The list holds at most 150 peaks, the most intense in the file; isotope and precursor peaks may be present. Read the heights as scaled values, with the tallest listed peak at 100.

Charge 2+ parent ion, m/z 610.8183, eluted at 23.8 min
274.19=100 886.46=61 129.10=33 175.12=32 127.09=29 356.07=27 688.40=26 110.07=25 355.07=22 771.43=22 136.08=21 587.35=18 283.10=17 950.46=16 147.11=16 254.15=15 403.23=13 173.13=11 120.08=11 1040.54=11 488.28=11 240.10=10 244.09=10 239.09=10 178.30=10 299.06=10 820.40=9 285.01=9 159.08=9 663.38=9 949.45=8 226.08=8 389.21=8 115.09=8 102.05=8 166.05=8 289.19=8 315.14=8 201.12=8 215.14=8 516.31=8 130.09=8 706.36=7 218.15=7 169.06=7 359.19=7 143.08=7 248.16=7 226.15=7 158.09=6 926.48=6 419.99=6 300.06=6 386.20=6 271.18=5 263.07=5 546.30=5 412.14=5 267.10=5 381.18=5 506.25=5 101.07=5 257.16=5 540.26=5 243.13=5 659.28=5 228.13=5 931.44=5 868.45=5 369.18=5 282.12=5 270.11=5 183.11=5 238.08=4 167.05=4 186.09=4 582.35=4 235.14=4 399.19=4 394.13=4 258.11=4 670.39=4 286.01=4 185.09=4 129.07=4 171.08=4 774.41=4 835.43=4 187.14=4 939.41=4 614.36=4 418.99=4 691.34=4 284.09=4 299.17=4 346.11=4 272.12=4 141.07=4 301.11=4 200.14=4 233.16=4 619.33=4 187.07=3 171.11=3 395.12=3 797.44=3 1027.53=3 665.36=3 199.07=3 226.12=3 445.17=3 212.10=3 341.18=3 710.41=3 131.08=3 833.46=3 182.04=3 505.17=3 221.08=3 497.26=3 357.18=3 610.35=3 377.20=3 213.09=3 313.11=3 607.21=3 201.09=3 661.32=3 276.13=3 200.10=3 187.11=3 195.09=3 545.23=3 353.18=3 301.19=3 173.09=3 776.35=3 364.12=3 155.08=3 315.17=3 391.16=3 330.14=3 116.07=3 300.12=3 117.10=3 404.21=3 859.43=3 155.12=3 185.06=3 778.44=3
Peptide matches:
- VK[+43.0058]DM[+15.9949]TVVDVR, likely
- [+43.0058]-VKDM[+15.9949]TVVDVR, long shot
The site of the modification is ambiguous.
Protein: Rhodanese domain-containing protein (O3P69_019062, A0AAW0T782); Protein's organism: Scylla paramamosain; Precursor neutral mass: 1219.622 Da
Peak annotations, assuming the first: 175.12 is y1 | 274.19 is y2 | 389.21 is y3 | 488.28 is y4 | 587.35 is y5 | 688.40 is y6 | 835.43 is y7 | 950.46 is y8 | 271.18 is b2 | 386.20 is b3 | 158.09 is y1-NH3 | 257.16 is y2-NH3 | 670.39 is y6-H2O | 771.43 is y7-CH4SO | 886.46 is y8-CH4SO | 254.15 is b2-NH3 | 369.18 is b3-NH3 | 346.11 is internal-DM[+15.9949]T-H2O | 364.12 is internal-DM[+15.9949]T

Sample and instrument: The sample comes from Scylla paramamosain. enzyme=trypsin. Tandem mass spectra were obtained on Orbitrap Fusion Lumos by means of HCD fragmentation.